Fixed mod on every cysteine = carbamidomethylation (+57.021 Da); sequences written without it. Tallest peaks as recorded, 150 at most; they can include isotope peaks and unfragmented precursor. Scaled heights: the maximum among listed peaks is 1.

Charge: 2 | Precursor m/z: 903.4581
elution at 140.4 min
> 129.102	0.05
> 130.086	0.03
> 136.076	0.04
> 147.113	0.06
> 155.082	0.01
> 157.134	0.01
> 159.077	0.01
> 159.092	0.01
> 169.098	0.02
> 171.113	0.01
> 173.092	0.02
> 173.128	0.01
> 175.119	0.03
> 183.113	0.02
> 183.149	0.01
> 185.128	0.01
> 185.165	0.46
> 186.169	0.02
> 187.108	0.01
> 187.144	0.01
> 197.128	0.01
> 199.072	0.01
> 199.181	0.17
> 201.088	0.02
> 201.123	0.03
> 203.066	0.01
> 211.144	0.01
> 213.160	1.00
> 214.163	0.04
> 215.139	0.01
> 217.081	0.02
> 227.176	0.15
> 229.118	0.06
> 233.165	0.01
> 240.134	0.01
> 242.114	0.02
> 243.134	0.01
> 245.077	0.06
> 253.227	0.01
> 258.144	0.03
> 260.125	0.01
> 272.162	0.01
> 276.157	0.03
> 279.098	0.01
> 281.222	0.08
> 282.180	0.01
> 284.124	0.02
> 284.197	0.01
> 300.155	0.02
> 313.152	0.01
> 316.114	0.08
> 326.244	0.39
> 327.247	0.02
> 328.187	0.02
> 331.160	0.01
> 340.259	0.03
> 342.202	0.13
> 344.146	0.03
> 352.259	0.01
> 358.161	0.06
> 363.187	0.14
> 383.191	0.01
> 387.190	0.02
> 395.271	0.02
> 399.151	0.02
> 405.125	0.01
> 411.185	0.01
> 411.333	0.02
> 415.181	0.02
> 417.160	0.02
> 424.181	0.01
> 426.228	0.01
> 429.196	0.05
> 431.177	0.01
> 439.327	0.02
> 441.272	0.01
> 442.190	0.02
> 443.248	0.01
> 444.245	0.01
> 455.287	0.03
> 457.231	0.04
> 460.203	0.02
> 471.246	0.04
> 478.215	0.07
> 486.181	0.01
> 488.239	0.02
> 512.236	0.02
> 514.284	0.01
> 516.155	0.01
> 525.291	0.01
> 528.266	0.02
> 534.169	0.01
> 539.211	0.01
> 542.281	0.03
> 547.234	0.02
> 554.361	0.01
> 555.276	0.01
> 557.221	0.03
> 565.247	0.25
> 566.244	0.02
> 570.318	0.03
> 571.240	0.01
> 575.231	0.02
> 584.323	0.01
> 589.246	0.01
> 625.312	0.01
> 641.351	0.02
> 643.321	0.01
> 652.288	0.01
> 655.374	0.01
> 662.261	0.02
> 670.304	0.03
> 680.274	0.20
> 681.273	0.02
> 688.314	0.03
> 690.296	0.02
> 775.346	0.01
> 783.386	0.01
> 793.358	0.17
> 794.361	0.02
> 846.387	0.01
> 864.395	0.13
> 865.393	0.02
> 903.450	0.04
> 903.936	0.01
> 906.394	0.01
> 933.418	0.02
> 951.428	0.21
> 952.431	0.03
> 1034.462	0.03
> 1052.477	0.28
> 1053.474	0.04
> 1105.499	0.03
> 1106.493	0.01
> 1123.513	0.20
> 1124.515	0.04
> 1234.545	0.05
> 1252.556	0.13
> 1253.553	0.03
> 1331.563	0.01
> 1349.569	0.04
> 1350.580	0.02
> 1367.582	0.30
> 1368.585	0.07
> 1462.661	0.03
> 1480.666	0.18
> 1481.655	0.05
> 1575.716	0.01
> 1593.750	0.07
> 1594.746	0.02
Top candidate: VLLLDEATSALDSDSEK
Match probability: 99%
Mods: none
Calculated mass: 1804.8942 Da
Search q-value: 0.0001
Neutral mass: 1804.902 Da
Peak assignments: y1+ at 147.113 | y2+ at 276.157 | y3+ at 363.187 | y4+ at 478.215 | y5+ at 565.247 | y6+ at 680.274 | y7+ at 793.358 | y8+ at 864.395 | y9+ at 951.428 | y10+ at 1052.477 | y11+ at 1123.513 | y12+ at 1252.556 | y13+ at 1367.582 | y14+ at 1480.666 | y15+ at 1593.750 | b2+ at 213.160 | b3+ at 326.244 | b4+ at 439.327 | b5+ at 554.361 | y1-H2O+ at 129.102 | y1-NH3+ at 130.086 | y2-H2O+ at 258.144 | y4-H2O+ at 460.203 | y5-H2O+ at 547.234 | y6-H2O+ at 662.261 | y7-H2O+ at 775.346 | y8-H2O+ at 846.387 | y9-H2O+ at 933.418 | y10-H2O+ at 1034.462 | y11-H2O+ at 1105.499 | y12-H2O+ at 1234.545 | y13-H2O+ at 1349.569 | y14-H2O+ at 1462.661 | a2+ at 185.165 | a4+ at 411.333 | prec++ at 903.450 | internal AT-H2O at 155.082 | internal AL-CO at 157.134 | internal SA at 159.077 | internal AT at 173.092 | internal AL at 185.128 | internal SE-H2O at 199.072 | internal LL-CO at 199.181 | internal EA at 201.088 | internal LD-CO at 201.123 | internal DS at 203.066 | internal SE at 217.081 | internal LL at 227.176 | internal LD at 229.118 | internal ATS-H2O at 242.114 | internal DE at 245.077 | internal ATS at 260.125 | internal SAL at 272.162 | internal ALD at 300.155 | internal DEA at 316.114 | internal ATSA at 331.160 | internal LLL at 340.259 | internal LLD at 342.202 | internal LDE at 358.161 | internal SALD at 387.190 | internal DSDS at 405.125 | internal DEAT at 417.160 | internal LDEA at 429.196 | internal LDSD at 431.177 | internal LLLD at 455.287 | internal LLDE at 471.246 | a2+ isotope at 186.169 | b2+ isotope at 214.163 | b3+ isotope at 327.247 | y6+ isotope at 681.273 | y7+ isotope at 794.361 | y8+ isotope at 865.393 | y9+ isotope at 952.431 | y10+ isotope at 1053.474 | y11-H2O+ isotope at 1106.493 | y11+ isotope at 1124.515 | y12+ isotope at 1253.553 | y13-H2O+ isotope at 1350.580 | y13+ isotope at 1368.585 | y15+ isotope at 1594.746

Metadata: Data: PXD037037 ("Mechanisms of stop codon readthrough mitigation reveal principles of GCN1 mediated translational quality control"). The study covers Caenorhabditis elegans and Homo sapiens. Cleaved with trypsin. MS/MS on Q Exactive HF, fragmentation by HCD.